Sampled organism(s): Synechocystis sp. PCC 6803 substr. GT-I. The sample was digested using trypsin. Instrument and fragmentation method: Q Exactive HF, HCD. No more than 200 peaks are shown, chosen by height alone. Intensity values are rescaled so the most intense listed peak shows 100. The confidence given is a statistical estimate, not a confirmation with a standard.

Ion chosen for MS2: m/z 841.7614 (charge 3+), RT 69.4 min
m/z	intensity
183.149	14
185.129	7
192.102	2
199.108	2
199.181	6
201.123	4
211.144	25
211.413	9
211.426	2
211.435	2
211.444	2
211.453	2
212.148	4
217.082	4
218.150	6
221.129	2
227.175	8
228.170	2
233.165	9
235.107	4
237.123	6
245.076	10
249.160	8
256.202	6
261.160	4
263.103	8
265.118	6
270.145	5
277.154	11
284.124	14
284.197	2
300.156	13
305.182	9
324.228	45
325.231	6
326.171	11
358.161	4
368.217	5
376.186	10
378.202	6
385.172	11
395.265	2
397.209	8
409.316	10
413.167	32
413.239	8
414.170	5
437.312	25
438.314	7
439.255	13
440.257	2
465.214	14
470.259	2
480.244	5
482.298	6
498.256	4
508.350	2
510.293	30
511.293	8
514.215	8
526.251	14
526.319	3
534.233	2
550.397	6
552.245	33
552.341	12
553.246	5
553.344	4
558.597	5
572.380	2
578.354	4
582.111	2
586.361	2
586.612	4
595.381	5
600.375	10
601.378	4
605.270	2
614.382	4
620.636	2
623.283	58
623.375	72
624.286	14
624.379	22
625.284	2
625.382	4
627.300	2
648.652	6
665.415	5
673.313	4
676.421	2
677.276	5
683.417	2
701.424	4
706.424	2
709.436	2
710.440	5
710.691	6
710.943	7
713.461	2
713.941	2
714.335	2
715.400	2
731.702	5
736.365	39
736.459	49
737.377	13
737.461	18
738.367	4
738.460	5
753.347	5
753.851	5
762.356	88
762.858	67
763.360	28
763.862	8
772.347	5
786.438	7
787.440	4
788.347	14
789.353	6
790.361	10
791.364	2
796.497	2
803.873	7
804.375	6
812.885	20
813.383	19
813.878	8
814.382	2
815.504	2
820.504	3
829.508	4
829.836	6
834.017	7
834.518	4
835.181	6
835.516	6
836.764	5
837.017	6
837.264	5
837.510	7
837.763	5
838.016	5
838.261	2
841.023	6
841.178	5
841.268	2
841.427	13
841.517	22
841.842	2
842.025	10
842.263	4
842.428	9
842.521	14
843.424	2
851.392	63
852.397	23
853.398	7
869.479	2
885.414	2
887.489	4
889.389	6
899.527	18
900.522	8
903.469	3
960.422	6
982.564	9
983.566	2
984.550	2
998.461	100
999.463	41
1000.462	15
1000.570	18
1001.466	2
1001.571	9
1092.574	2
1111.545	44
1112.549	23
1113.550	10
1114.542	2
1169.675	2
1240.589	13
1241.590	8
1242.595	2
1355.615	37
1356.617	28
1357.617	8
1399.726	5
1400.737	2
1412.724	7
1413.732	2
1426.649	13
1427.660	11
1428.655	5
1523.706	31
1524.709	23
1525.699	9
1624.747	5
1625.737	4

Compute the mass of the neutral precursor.
Multiplying (m/z − 1.00728) by 3 gives a neutral mass of 2522.262 Da.

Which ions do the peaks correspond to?
- 183.15: int. PL-CO
- 185.13: b(2)
- 199.11: int. TP
- 199.18: int. LL-CO
- 201.12: y(2)-NH3
- 211.14: int. PL
- 217.08: int. N[+0.9840]E-CO
- 218.15: y(2)
- 227.18: int. LL
- 233.17: int. IF-CO
- 235.11: int. FD-CO
- 237.12: int. YT-CO
- 245.08: int. N[+0.9840]E
- 249.16: int. IY-CO
- 261.16: int. IF
- 263.10: int. FD
- 265.12: int. YT
- 270.15: int. TPA
- 277.15: int. IY
- 284.12: int. ADP
- 300.16: b(3)
- 305.18: y(3)
- 324.23: int. PLL
- 325.23: int. PLL isotope
- 326.17: int. DPL
- 358.16: int. N[+0.9840]EI
- 376.19: int. IFD
- 378.20: int. IYT
- 385.17: int. TPAN[+0.9840]
- 397.21: b(4)
- 413.17: int. PAN[+0.9840]E
- 414.17: int. PAN[+0.9840]E isotope
- 437.31: int. PLLI
- 438.31: int. PLLI isotope
- 439.26: int. DPLL
- 440.26: int. DPLL isotope
- 465.21: y(4)
- 482.30: a(5)
- 510.29: b(5)
- 511.29: b(5) isotope
- 526.25: int. PAN[+0.9840]EI
- 534.23: y(5)-H2O
- 552.25: y(5)
- 553.25: y(5) isotope
- 595.38: a(6)
- 600.38: int. PLLIY
- 601.38: int. PLLIY isotope
- 605.27: y(6)-H2O
- 623.28: y(6)
- 623.38: b(6)
- 624.29: y(6) isotope
- 624.38: b(6) isotope
- 625.28: y(6) 2nd isotope
- 625.38: b(6) 2nd isotope
- 701.42: int. PLLIYT
- 736.37: y(7)
- 736.46: b(7)
- 737.46: b(7) isotope
- 738.46: b(7) 2nd isotope
- 753.35: y(14)-H2O(2+)
- 753.85: y(14)-H2O(2+) isotope
- 762.36: y(14)(2+)
- 762.86: y(14)(2+) isotope
- 763.36: y(14)(2+) 2nd isotope
- 763.86: y(14)(2+) 3rd isotope
- 803.87: y(15)-H2O(2+)
- 804.38: y(15)-H2O(2+) isotope
- 812.89: y(15)(2+)
- 813.38: y(15)(2+) isotope
- 813.88: y(15)(2+) 2nd isotope
- 814.38: y(15)(2+) 3rd isotope
- 851.39: y(8)
- 852.40: y(8) isotope
- 853.40: y(8) 2nd isotope
- 885.41: y(16)-H2O(2+)
- 899.53: b(8)
- 900.52: b(8) isotope
- 982.56: b(9)-H2O
- 983.57: b(9)-H2O isotope
- 998.46: y(9)
- 999.46: y(9) isotope
- 1000.46: y(9) 2nd isotope
- 1000.57: b(9)
- 1001.47: y(9) 3rd isotope
- 1001.57: b(9) isotope
- 1111.55: y(10)
- 1112.55: y(10) isotope
- 1113.55: y(10) 2nd isotope
- 1240.59: y(11)
- 1241.59: y(11) isotope
- 1242.60: y(11) 2nd isotope
- 1355.62: y(12)
- 1356.62: y(12) isotope
- 1357.62: y(12) 2nd isotope
- 1412.72: b(13)
- 1413.73: b(13) isotope
- 1426.65: y(13)
- 1427.66: y(13) isotope
- 1428.66: y(13) 2nd isotope
- 1523.71: y(14)
- 1524.71: y(14) isotope
- 1624.75: y(15)
- 1625.74: y(15) isotope

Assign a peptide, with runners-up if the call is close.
{"LADPLLIYTPAN[+0.9840]EIFDIASC[+57.0215]SAK": "secure"}

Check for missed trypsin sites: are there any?
It has none.

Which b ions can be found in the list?
b2, b3, b4, b5, b6, b7, b8, b9 and b13.